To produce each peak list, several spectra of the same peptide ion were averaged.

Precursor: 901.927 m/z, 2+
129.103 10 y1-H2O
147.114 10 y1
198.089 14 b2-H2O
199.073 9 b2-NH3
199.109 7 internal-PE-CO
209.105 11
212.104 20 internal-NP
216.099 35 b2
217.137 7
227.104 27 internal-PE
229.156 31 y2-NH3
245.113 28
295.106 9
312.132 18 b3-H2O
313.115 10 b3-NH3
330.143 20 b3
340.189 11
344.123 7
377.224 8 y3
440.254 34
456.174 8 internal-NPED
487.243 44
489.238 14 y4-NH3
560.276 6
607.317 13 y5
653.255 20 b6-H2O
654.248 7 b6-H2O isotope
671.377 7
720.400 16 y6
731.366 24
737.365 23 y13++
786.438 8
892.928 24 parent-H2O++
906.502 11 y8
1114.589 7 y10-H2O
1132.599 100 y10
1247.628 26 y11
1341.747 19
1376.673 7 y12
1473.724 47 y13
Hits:
- QSNPEDPESVLTEMVK 99%
PTMs: none; Intensity explained: 72%

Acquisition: The origin of the sample is Escherichia coli. Tandem mass spectra were obtained by HCD.